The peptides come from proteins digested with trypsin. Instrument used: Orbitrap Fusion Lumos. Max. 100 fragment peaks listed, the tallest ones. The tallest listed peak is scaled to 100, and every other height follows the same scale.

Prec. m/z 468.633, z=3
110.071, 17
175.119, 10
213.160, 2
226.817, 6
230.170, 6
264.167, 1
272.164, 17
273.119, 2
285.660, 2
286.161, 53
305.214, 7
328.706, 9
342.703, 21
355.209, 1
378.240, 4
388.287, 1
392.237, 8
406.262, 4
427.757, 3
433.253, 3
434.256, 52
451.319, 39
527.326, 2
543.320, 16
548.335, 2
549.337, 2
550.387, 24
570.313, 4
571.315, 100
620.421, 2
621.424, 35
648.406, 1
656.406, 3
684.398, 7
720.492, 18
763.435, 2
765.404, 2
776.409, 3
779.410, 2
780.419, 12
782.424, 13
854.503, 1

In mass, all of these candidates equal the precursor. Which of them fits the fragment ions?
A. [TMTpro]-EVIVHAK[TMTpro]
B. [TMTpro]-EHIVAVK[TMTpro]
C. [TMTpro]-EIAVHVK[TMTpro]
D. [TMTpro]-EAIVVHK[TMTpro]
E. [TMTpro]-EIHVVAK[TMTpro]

[TMTpro]-EHIVAVK[TMTpro], choice B. The b and y ion matches total 2 for A, 12 for B, 5 for C, 2 for D and 7 for E.

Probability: 99%
Interpreted peaks:
- y_1 +K[TMTpro], 451.319
- y_2 +V, 550.387
- y_3 +A, 621.424
- y_4 +V, 720.492
- b_1 +[TMTpro]-E, 434.256
- b_2 +H, 571.315
- b_2++, 286.161
- b_3 +I, 684.398
- b_3++, 342.703
- b_4++ +V, 392.237
- b_5 +A, 854.503
- b_5++, 427.757
- a_1, 406.262
- a_2, 543.320
- a_3, 656.406
- int. IV, 213.160
- imm(H), 110.071
- intact tag, 305.214